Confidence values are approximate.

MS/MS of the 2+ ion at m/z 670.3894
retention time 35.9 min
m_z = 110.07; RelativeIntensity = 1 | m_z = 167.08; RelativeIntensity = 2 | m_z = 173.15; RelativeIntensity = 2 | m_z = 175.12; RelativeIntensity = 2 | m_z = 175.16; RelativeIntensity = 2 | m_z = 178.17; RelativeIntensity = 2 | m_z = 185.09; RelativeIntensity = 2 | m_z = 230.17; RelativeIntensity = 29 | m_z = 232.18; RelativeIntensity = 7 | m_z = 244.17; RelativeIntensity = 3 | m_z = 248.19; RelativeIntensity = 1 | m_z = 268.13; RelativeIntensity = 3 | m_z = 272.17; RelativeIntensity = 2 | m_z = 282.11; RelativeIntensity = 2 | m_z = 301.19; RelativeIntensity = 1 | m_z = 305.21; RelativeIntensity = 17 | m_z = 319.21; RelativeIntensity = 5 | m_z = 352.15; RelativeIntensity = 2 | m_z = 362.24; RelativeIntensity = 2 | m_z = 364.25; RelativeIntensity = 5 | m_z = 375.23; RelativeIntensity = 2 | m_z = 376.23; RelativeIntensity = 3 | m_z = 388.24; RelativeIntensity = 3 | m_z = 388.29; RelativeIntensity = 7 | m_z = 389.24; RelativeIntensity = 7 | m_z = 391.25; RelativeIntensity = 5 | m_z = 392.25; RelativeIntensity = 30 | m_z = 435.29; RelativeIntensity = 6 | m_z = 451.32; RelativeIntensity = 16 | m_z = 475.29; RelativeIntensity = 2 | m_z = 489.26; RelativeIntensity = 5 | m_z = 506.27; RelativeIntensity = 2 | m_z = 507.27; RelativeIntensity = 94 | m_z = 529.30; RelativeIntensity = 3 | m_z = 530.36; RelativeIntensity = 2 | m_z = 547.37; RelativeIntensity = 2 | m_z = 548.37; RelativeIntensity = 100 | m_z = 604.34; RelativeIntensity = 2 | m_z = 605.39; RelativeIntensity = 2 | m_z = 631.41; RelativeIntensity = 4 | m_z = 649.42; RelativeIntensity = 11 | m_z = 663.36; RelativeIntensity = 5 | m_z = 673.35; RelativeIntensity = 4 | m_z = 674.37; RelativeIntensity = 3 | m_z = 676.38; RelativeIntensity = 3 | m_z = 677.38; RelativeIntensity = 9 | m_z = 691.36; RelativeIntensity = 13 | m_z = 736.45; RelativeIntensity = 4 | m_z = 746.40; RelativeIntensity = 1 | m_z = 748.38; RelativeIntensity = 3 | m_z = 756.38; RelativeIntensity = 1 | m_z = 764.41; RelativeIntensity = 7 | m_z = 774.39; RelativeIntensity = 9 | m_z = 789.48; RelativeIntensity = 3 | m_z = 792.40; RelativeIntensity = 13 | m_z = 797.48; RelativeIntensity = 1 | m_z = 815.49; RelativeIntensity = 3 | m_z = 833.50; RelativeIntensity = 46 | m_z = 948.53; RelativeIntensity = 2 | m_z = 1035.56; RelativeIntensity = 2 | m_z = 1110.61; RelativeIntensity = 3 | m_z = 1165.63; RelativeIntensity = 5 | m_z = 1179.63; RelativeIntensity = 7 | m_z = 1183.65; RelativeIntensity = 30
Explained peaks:
451.32,y1
548.37,y2
649.42,y3
736.45,y4
833.50,y5
948.53,y6
392.25,b1
507.27,b2
691.36,b4
792.40,b5
530.36,y2-H2O
631.41,y3-H2O
815.49,y5-H2O
489.26,b2-H2O
673.35,b4-H2O
774.39,b5-H2O
364.25,a1
663.36,a4
764.41,a5
167.08,internal PS-H2O
185.09,internal PS
305.21,tag ion
Likeliest peptide: [+304.2071]-SDPSTPK[+304.2071], probability 99%
Error: +0.2 ppm
Bonds covered: 6 of 6
Measured neutral mass: 1338.764 Da
Order not shown by the fragments: none

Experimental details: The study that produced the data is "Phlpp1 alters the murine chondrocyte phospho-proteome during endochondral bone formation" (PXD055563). Biological source: Mus musculus. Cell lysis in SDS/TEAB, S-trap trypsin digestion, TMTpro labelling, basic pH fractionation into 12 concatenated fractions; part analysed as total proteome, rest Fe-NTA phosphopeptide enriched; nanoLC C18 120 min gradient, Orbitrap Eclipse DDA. The sample: material: chondrocytes; extract: total protein (unenriched); fraction: 01. Digest: trypsin.